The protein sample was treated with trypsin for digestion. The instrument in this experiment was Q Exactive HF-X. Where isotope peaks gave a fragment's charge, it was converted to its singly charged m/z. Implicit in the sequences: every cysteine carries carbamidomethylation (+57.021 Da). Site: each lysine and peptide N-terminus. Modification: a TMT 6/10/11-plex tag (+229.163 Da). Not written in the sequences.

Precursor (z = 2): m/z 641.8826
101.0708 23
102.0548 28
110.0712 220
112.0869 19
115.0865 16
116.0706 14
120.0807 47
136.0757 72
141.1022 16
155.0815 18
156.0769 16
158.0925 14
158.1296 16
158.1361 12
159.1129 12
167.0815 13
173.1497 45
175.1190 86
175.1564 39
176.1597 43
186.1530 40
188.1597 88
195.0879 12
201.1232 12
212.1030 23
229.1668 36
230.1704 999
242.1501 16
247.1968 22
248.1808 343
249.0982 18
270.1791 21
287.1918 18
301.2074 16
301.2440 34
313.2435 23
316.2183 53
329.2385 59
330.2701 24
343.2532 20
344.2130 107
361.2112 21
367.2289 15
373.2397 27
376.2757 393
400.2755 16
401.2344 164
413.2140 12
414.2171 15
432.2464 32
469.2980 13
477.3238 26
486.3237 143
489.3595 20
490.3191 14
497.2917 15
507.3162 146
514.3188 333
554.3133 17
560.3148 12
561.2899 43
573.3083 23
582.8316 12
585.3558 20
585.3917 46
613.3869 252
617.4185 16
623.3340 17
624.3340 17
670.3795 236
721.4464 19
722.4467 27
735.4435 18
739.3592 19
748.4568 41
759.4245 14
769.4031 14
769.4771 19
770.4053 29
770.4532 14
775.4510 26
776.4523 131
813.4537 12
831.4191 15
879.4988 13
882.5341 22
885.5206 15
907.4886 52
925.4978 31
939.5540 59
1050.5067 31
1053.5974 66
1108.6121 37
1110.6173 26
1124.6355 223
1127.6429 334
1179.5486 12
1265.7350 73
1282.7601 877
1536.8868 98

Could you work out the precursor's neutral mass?
Using (m/z − 1.00728) × 2, the mass is 1281.751 Da.

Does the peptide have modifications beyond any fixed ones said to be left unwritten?
Negative.

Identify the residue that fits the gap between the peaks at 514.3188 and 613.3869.
The spacing of 99.0681 matches valine (V), whose residue mass is 99.0684.

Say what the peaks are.
230.1704 intact tag
1282.7601 precursor
376.2757 y1
514.3188 b3
613.3869 b4
670.3795 y3
401.2344 b2
507.3162 y2
486.3237 a3
776.4523 b5
344.2130 b1
136.0757 immonium Y
939.5540 y6
316.2183 a1
907.4886 b6
585.3917 a4
748.4568 a5
373.2397 a2
882.5341 y5
270.1791 internal GLV
497.2917 b3-NH3
759.4245 b5-NH3
879.4988 a6

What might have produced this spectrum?
NGLVYMK
Reliability: high
Other candidates: none in contention